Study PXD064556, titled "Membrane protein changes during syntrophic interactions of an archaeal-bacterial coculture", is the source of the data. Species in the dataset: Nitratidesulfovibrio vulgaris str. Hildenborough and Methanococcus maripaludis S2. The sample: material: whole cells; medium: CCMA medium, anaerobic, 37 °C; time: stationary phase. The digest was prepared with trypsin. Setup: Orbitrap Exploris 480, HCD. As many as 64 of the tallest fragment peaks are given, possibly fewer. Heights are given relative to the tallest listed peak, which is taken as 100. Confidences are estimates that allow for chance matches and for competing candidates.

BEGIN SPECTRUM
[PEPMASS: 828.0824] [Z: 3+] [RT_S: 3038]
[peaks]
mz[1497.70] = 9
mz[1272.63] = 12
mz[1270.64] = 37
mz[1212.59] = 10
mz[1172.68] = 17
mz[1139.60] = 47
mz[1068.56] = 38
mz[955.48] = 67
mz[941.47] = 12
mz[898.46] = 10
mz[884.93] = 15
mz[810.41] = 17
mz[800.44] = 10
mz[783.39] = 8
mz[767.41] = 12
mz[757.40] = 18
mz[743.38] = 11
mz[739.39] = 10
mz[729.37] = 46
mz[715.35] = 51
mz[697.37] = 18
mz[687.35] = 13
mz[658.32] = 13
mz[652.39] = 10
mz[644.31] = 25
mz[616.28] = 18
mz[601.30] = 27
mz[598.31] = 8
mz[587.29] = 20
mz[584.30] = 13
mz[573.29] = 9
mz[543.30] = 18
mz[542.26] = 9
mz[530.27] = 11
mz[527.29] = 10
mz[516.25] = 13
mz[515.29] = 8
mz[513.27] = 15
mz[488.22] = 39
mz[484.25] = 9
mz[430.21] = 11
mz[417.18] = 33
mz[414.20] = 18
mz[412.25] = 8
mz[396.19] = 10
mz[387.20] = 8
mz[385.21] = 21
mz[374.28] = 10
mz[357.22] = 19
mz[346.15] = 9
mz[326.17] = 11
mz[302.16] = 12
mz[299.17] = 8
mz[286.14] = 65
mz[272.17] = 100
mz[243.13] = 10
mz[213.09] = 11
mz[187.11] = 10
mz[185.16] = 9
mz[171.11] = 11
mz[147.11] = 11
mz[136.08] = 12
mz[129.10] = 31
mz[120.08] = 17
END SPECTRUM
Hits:
1) ETLEQLAEEAGVALDDWKPDPR, medium, 80%
Peak identities:
213.09	b2-H2O
272.17	y2
326.17	b3-H2O
387.20	y3
484.25	y4
884.93	y16^2
941.47	y17^2
1212.59	y10
1270.64	b12